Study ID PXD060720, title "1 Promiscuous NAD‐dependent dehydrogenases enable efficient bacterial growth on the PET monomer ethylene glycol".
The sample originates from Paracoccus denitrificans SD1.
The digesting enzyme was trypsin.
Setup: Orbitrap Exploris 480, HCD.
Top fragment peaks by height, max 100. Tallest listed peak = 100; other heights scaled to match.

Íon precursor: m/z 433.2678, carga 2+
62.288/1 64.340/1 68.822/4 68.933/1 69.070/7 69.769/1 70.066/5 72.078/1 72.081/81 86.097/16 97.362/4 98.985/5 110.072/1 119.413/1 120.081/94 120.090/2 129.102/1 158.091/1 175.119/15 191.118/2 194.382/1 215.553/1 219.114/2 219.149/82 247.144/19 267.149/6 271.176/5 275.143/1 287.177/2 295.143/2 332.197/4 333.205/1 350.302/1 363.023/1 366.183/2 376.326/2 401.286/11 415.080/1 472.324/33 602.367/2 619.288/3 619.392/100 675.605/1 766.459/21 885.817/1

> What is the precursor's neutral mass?
Multiplying (m/z − 1.00728) by 2 gives a neutral mass of 864.521 Da.

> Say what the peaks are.
m/z 175.119: y(1)
m/z 401.286: y(3)
m/z 472.324: y(4)
m/z 619.392: y(5)
m/z 766.459: y(6)
m/z 247.144: b(2)
m/z 158.091: y(1)-NH3
m/z 271.176: y(2)-NH3
m/z 602.367: y(5)-NH3
m/z 219.149: a(2)
m/z 191.118: internal FA-CO
m/z 219.114: internal FA
m/z 267.149: internal FF-CO
m/z 295.143: internal FF
m/z 332.197: internal FAI
m/z 366.183: internal FFA
m/z 72.081: immonium V
m/z 86.097: immonium L/I
m/z 120.081: immonium F

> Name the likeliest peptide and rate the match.
VFFAILR
Reliability: 0.99
Not ruled out: -